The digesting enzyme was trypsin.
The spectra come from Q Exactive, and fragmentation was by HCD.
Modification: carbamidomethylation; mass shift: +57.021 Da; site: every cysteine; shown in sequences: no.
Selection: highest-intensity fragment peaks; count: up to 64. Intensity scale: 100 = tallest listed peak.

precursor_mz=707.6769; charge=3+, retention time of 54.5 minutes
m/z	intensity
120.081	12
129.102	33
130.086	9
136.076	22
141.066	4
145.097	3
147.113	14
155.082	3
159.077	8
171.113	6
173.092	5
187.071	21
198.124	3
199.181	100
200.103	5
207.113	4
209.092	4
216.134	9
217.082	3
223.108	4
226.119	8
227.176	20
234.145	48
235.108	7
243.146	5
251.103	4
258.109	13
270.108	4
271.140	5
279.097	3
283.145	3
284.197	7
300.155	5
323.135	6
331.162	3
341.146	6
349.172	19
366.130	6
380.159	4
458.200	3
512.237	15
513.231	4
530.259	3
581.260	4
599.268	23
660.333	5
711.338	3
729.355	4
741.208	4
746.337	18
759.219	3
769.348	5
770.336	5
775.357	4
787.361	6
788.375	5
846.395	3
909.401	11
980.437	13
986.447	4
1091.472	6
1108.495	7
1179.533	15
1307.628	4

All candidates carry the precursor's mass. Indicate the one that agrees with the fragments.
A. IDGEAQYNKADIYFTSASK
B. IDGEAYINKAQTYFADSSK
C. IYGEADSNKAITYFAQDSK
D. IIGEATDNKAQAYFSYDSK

Choice D (IIGEATDNKAQAYFSYDSK).

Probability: 99%
Annotated peaks:
m/z 120.081: F immonium
m/z 129.102: y1-18
m/z 130.086: y1-17
m/z 136.076: Y immonium
m/z 145.097: AT-28 internal
m/z 147.113: y1
m/z 155.082: AT-18 internal
m/z 159.077: GE-28 internal
m/z 171.113: IG internal
m/z 173.092: AT internal
m/z 187.071: GE internal
m/z 199.181: a2
m/z 200.103: AQ internal
m/z 207.113: AY-28 internal
m/z 216.134: y2-18
m/z 217.082: TD internal
m/z 223.108: SY-28 internal
m/z 227.176: b2
m/z 234.145: y2
m/z 235.108: AY internal
m/z 243.146: NK internal
m/z 251.103: SY internal
m/z 258.109: GEA internal
m/z 271.140: AQA internal
m/z 279.097: YD internal
m/z 284.197: b3
m/z 300.155: IGE internal
m/z 331.162: y3-18
m/z 349.172: y3
m/z 366.130: SYD internal
m/z 512.237: y4
m/z 581.260: y5-18
m/z 599.268: y5
m/z 711.338: y12(2+)
m/z 746.337: y6
m/z 909.401: y7
m/z 980.437: y8
m/z 1091.472: y9-17
m/z 1108.495: y9
m/z 1179.533: y10
m/z 1307.628: y11